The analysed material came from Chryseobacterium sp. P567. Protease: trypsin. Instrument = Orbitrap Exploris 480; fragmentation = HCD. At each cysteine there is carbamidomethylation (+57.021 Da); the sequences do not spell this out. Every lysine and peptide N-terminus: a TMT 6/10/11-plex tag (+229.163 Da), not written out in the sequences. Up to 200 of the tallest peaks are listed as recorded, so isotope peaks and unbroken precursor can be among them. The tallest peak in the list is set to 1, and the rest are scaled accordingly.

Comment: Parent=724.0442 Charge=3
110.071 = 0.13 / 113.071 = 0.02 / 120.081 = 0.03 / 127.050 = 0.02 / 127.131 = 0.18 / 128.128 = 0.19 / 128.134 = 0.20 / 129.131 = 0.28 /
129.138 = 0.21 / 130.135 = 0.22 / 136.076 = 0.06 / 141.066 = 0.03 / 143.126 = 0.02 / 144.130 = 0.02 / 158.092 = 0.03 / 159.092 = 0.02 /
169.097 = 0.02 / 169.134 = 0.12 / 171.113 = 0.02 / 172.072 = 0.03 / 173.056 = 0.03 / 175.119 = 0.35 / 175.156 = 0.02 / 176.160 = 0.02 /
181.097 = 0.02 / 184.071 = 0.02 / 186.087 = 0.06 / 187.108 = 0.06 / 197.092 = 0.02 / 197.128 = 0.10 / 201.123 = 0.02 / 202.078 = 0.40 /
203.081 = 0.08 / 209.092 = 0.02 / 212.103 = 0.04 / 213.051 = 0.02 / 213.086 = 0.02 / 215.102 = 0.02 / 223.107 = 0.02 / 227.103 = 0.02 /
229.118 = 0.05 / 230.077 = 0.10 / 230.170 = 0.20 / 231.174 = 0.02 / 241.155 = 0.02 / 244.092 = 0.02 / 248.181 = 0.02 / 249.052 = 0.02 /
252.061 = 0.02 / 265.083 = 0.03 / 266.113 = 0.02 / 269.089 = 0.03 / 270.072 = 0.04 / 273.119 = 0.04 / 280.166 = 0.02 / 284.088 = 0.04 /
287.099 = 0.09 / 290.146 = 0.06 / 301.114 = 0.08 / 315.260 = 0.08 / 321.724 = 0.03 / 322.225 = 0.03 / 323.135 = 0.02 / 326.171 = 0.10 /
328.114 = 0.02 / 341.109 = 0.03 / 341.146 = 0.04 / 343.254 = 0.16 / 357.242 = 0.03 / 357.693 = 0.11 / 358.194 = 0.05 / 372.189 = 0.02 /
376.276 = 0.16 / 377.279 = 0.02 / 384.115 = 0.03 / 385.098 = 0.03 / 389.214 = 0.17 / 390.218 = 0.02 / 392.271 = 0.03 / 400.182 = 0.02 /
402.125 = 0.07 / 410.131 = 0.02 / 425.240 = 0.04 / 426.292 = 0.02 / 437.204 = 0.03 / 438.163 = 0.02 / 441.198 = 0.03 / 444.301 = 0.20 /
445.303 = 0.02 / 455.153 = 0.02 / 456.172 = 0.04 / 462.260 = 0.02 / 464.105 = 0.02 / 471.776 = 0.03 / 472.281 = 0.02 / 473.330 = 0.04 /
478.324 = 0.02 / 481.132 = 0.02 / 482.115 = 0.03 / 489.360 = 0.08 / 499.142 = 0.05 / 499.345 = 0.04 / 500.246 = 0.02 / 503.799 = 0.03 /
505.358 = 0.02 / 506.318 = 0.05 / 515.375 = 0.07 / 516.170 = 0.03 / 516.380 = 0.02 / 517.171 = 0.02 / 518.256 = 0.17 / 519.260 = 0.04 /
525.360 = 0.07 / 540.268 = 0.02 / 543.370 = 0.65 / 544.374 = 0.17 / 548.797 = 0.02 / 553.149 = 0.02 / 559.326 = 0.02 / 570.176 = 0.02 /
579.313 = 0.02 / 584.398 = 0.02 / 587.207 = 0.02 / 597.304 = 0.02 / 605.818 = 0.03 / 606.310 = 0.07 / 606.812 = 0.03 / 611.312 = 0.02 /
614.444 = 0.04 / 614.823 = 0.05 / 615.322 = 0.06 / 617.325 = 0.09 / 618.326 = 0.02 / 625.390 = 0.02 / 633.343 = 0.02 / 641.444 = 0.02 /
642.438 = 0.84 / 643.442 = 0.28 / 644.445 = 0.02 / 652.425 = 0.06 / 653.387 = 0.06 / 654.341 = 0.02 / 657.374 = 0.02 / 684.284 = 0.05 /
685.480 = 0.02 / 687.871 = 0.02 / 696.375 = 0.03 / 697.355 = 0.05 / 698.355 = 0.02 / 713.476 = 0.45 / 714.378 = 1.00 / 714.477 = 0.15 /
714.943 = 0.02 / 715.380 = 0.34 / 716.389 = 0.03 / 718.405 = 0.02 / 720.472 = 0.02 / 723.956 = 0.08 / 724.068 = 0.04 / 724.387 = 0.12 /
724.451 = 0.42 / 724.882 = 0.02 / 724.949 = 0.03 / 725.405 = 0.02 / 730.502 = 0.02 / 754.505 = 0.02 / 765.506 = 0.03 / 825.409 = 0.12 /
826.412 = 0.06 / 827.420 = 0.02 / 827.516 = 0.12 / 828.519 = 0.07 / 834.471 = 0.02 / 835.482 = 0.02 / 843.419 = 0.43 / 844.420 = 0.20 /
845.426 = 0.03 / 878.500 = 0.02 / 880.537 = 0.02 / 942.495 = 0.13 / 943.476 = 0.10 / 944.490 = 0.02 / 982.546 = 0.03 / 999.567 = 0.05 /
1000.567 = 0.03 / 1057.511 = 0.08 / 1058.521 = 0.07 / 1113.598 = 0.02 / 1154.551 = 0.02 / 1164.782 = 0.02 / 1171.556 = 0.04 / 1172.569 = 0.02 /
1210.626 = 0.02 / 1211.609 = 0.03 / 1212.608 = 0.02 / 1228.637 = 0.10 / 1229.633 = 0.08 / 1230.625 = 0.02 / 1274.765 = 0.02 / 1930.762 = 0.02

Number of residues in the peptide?
A total of 18 residues.

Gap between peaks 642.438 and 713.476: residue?
Delta = 71.038; match: alanine (A) (residue mass 71.037).

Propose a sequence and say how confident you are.
ITVVANDGNDVEPVEVDR [99%]

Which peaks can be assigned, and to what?
175.119 -> y1; 290.146 -> y2; 389.214 -> y3; 518.256 -> y4; 617.325 -> y5; 714.378 -> y6; 357.693 -> y6 2+; 843.419 -> y7; 942.495 -> y8; 1057.511 -> y9; 1171.556 -> y10; 343.254 -> b1; 444.301 -> b2; 543.370 -> b3; 642.438 -> b4; 713.476 -> b5; 827.516 -> b6; 999.567 -> b8; 1228.637 -> b10; 158.092 -> y1-NH3; 273.119 -> y2-NH3; 372.189 -> y3-NH3; 500.246 -> y4-H2O; 697.355 -> y6-NH3; 825.409 -> y7-H2O; 426.292 -> b2-H2O; 525.360 -> b3-H2O; 982.546 -> b8-NH3; 1210.626 -> b10-H2O; 1211.609 -> b10-NH3; 315.260 -> a1; 515.375 -> a3; 614.444 -> a4; 685.480 -> a5; 169.134 -> int PV-CO; 171.113 -> int VA; 172.072 -> int GN; 173.056 -> int DG; 186.087 -> int AN; 187.108 -> int DV-CO; 197.128 -> int PV; 201.123 -> int TV; 209.092 -> int EP-H2O; 215.102 -> int DV; 227.103 -> int EP; 229.118 -> int VE; 230.077 -> int ND; 287.099 -> int NDG; 301.114 -> int AND; 326.171 -> int VEP; 400.182 -> int VAND; 402.125 -> int DGND; 425.240 -> int VEPV; 441.198 -> int DVEP; 540.268 -> int PVEVD; 230.170 -> cleaved tag; 127.131 -> reporter ion; 128.128 -> reporter ion; 128.134 -> reporter ion; 129.131 -> reporter ion; 129.138 -> reporter ion; 130.135 -> reporter ion; 231.174 -> cleaved tag isotope; 358.194 -> y6 2+ isotope; 390.218 -> y3 isotope; 445.303 -> b2 isotope; 516.380 -> a3 isotope; 519.260 -> y4 isotope; 544.374 -> b3 isotope; 618.326 -> y5 isotope; 643.442 -> b4 isotope; 644.445 -> b4 2nd isotope; 698.355 -> y6-NH3 isotope; 714.477 -> b5 isotope; 715.380 -> y6 isotope; 716.389 -> y6 2nd isotope; 826.412 -> y7-H2O isotope; 827.420 -> y7-H2O 2nd isotope; 828.519 -> b6 isotope; 844.420 -> y7 isotope; 845.426 -> y7 2nd isotope; 1000.567 -> b8 isotope; 1058.521 -> y9 isotope; 1172.569 -> y10 isotope; 1212.608 -> b10-NH3 isotope; 1229.633 -> b10 isotope

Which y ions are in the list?
y1, y2, y3, y4, y5, y6, y7, y8, y9 and y10.

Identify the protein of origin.
Copper oxidase (EG352_18640, A0AAD0YY35, Chryseobacterium indologenes), residues 278 to 295; it is shared, with other genes numbering 3.

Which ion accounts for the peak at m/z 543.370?
The m/z 543.370 peak is b3, meaning the first 3 residues (ITV), charge 1+.

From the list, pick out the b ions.
b1, b2, b3, b4, b5, b6, b8 and b10.